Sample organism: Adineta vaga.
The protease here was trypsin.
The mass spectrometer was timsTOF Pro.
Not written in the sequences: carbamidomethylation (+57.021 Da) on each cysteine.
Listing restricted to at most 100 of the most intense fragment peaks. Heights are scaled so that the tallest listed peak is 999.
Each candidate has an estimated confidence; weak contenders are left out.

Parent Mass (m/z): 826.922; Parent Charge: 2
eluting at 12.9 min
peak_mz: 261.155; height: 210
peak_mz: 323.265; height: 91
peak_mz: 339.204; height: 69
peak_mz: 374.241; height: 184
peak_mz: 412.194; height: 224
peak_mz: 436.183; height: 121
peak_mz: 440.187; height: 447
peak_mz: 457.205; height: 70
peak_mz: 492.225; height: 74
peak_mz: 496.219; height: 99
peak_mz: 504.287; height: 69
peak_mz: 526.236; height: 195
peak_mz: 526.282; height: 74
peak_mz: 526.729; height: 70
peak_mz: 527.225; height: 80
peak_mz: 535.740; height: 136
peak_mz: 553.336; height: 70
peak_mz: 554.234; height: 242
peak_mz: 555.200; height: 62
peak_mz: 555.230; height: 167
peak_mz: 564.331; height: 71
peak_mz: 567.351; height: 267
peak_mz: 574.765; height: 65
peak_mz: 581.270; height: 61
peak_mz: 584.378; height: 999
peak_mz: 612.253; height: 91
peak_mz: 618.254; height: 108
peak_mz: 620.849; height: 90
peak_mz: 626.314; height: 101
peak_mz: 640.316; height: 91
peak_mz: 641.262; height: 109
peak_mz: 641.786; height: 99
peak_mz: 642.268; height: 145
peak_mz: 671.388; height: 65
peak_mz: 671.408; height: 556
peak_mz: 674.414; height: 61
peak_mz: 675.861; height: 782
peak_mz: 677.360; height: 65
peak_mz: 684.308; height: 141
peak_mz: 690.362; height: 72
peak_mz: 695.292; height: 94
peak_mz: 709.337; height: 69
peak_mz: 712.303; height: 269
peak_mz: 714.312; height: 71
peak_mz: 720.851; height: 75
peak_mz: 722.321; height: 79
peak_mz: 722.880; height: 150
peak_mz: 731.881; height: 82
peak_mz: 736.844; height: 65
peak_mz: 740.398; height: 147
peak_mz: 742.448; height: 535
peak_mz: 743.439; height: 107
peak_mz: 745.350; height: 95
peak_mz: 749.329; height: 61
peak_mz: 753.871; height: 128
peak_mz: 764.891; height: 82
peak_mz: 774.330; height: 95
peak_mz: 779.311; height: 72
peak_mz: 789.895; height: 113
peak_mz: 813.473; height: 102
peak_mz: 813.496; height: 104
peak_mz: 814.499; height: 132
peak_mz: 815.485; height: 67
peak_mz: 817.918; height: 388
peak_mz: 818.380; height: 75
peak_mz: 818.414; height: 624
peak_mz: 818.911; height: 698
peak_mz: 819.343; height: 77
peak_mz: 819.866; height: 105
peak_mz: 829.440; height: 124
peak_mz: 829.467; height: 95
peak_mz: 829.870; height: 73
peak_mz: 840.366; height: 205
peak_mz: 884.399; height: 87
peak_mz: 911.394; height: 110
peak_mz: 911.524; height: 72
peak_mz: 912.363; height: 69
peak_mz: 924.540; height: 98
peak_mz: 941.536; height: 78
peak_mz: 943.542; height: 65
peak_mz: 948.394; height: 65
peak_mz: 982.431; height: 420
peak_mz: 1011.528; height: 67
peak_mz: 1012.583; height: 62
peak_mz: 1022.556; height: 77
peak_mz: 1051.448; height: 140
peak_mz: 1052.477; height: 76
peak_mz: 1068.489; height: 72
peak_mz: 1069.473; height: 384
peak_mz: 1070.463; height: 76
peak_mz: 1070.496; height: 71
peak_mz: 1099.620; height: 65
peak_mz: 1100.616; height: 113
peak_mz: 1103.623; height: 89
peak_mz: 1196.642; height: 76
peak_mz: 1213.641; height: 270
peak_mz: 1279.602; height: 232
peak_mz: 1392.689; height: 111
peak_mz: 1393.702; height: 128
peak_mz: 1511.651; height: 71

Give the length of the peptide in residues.
Its length is 16 residues.

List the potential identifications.
SSQHNSAQAASPILNK (prob. 99%)

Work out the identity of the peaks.
y5 584.378; y13²⁺ 675.861; precursor-NH3²⁺ M+1 818.911; precursor-NH3²⁺ 818.414; y6 671.408; y7 742.448; b4 440.187; b10 982.431; precursor-H2O²⁺ 817.918; b11 1069.473; y12 1213.641; b7 712.303; y5-NH3 567.351; b5 554.234; b13 1279.602; a4 412.194; y2 261.155; b8 840.366; b11-H2O²⁺ 526.236; y3 374.241; a7 684.308; b11-H2O 1051.448; b15²⁺ 753.871; b14 M+1 1393.702; b14 1392.689; b9 911.394; b6 641.262; y8 813.473; b15-NH3²⁺ 745.350; b13²⁺ 640.316; y9 941.536; y12-NH3 1196.642; b11-NH3²⁺ 526.729; b12-H2O²⁺ 574.765; y11 1099.620; y10 1012.583

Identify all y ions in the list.
y2, y3, y5, y6, y7, y8, y9, y10, y11, y12 and y13.

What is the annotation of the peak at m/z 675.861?
The ion observed at m/z 675.861 is y13²⁺. It represents the last 13 residues (HNSAQAASPILNK), charge 2+.

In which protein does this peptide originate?
Phosphodiesterase (EDS130_LOCUS6110, A0A813UNX1, Adineta ricciae), residues 81 to 96 (other genes whose proteins hold it: 3).